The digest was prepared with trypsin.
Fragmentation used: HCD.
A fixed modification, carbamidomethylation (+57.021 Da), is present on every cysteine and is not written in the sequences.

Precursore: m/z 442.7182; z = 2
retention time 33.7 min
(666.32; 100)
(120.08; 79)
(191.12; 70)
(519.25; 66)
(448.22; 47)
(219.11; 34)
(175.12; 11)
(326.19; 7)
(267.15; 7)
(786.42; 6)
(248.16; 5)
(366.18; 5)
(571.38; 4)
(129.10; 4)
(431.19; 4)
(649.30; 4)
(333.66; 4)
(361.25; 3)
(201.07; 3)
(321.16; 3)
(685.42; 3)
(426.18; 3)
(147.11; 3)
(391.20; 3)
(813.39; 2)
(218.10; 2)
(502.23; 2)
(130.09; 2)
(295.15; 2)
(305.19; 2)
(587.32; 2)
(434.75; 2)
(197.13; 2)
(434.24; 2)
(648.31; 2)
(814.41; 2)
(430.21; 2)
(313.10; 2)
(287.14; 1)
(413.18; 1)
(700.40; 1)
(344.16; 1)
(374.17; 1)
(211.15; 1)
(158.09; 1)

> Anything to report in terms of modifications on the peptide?
Yes, modified as follows: deamidation on Q7.

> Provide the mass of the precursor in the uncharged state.
With 1.00728 as the proton mass, (m/z − 1.00728) × 2 = 883.422 Da.

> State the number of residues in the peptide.
8 residues.

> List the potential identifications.
* AFFAGSQ(+0.98)R	confident, 99%

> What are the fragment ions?
120.08 immonium F, 158.09 y1-NH3, 175.12 y1, 191.12 a2, 219.11 b2, 267.15 int(FF-CO), 287.14 y2-NH3, 295.15 int(FF), 333.66 y6^2+, 366.18 b3, 374.17 y3-NH3, 391.20 y3, 430.21 y4-H2O, 431.19 y4-NH3, 448.22 y4, 502.23 y5-NH3, 519.25 y5, 648.31 y6-H2O, 649.30 y6-NH3, 666.32 y6, 813.39 y7

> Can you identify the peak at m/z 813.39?
m/z 813.39 is identified as y7, representing the last 7 residues (FFAGSQR), charge 1+.

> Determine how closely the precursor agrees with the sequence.
Since the calculated m/z is 442.7167, the error works out to +3.4 ppm.

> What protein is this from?
Neutral alpha-glucosidase AB (GANAB, Q14697), residues 603 to 610.

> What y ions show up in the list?
y1, y3, y4, y5, y6 and y7.